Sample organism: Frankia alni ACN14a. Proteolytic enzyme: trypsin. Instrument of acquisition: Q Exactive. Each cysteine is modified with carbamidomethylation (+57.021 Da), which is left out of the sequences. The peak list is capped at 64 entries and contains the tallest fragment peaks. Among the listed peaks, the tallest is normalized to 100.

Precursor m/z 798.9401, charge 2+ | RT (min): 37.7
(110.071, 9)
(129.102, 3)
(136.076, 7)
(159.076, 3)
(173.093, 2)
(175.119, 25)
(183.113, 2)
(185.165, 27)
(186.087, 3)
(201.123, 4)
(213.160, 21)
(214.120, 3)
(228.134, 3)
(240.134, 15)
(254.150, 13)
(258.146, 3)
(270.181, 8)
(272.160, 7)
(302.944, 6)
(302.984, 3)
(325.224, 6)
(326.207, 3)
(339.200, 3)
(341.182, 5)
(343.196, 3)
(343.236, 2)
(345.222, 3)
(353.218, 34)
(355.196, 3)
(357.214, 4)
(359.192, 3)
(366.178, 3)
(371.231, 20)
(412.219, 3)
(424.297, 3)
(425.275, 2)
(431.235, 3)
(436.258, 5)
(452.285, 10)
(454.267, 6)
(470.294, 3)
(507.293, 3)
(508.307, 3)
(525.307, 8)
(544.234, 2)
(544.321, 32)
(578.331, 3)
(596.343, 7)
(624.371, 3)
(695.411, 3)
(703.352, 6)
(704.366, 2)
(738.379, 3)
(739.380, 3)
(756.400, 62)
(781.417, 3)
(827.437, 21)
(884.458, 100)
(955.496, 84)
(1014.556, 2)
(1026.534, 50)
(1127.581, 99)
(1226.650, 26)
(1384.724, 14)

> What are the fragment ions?
175.119: y1 +R, 345.222: y3 +GL, 544.321: y5 +QA, 756.400: y7 +PD, 827.437: y8 +A, 884.458: y9 +G, 955.496: y10 +A, 1026.534: y11 +A, 1127.581: y12 +T, 1226.650: y13 +V, 1384.724: y15 +GT, 213.160: b2 +VL, 270.181: b3 +G, 371.231: b4 +T, 470.294: b5 +V, 739.380: y7-NH3, 353.218: b4-H2O, 452.285: b5-H2O, 624.371: b7-H2O, 695.411: b8-H2O, 185.165: a2, 343.236: a4, 159.076: internal GT, 173.093: internal TA, 183.113: internal TV-H2O, 201.123: internal TV, 240.134: internal GTV-H2O, 254.150: internal LGT-H2O, 258.146: internal GTV, 272.160: internal LGT, 343.196: internal VTAA, 359.192: internal GTVT

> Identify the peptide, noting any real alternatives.
* VLGTVTAAGAPDQAGLR: 99%

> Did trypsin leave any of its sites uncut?
Zero missed sites.